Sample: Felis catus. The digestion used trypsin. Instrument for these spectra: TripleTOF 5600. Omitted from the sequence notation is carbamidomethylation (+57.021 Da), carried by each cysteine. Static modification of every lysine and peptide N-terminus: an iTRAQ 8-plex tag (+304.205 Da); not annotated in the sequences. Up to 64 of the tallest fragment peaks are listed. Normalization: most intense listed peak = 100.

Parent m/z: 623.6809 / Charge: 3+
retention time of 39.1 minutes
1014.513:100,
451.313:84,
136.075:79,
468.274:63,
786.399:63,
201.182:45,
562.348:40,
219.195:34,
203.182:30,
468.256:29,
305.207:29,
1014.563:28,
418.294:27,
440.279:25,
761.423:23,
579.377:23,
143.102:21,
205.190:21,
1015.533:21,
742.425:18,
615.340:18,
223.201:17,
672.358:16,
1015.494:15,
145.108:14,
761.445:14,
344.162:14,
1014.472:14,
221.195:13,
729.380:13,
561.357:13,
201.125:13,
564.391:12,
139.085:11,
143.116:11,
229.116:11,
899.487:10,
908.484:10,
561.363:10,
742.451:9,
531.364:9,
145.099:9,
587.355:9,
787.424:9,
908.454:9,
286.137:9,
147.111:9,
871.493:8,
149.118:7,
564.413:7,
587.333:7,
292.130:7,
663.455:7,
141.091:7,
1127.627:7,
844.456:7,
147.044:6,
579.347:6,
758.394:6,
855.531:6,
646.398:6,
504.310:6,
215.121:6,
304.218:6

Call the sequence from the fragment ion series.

The uncharged mass of the precursor at m/z 623.6809 (3+) is 1868.021 Da.

y ladder, starting at 19.018 for water plus a proton, read from the C-terminus:
y1 451.313: +432.295 = K(+304.21)
y2 579.377: +128.064 = Q
y3 742.451: +163.074 = Y
y4 855.531: +113.080 = L/I
From: last y ion; to: whole peptide (MH+); difference: 1013.50 = a gap of unknown composition

The b-ion series, read from the N-terminus, with a start of 1.007 (one proton):
b1 468.274: +467.267 = Y with the terminal +304.21
b2 615.340: +147.066 = F
b3 672.358: +57.018 = G
b4 729.380: +57.022 = G
b5 786.399: +57.019 = G
b6 899.487: +113.088 = L/I
b7 1014.513: +115.026 = D

The peptide assignment is YFGGGLDLYQK, for which the calculated mass is 1868.029 Da. Telling L from I takes more than these masses.

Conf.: near certain, 99%
Annotation:
136.075: immonium Y
229.116: internal-LD
286.137: internal-GLD
440.279: a_1
451.313: y_1
468.274: b_1
561.363: y_2-H2O
562.348: y_2-NH3
579.377: y_2
587.355: a_2
615.340: b_2
672.358: b_3
729.380: b_4
742.451: y_3
786.399: b_5
855.531: y_4
871.493: a_6
899.487: b_6
1014.513: b_7